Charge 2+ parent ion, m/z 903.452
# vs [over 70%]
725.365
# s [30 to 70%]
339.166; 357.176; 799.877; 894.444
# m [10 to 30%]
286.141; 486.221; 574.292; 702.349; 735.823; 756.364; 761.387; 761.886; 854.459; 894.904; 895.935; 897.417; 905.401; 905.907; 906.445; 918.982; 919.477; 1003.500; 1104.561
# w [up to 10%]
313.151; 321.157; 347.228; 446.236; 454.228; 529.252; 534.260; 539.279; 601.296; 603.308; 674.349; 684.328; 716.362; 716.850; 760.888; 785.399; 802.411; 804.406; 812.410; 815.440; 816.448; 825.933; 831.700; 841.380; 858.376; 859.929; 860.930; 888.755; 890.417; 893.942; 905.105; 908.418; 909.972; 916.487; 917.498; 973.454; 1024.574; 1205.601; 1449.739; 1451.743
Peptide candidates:
#1 SPTAPFTTSTLQQEAAR, 99%
PTMs: none | Molecular formula: C77H124N22O28 | Intensity explained: 54% | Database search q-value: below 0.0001 | Protein: DNA topoisomerase 1 (topA, A0A444W1P6) | Location: 251-267
Fragment assignments: y4 (446.236), y5 +Q (574.292), y7 +LQ (815.440), y8 +T (916.487), y9 +S (1003.500), y11 +TT (1205.601), y11^2 (603.308), y13 +PF (1449.739), y13^2 (725.365), y14^2 +A (760.888), y16^2 +PT (859.929), b3 +SPT (286.141), b4 +A (357.176), b5 +P (454.228), b6 +F (601.296), b7 +T (702.349), b9 +TS (890.417), b11 +TL (1104.561), y13-H2O^2 (716.362), y13-NH3^2 (716.850), y15-H2O^2 (802.411), b4-H2O (339.166), b7-H2O (684.328), b10-H2O (973.454), a7 (674.349), p-H2O^2 (894.444), y14^2 13C (761.387), y14^2 13C2 (761.886)

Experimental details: The analysed material came from Flavobacterium sp. F52. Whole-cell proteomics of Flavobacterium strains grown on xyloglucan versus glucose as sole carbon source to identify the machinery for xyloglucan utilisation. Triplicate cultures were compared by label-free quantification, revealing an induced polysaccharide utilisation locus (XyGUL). Experimental condition: material: whole cells; medium: minimal A medium with glucose. The proteins had been digested by trypsin. Instrument of acquisition: Orbitrap Fusion.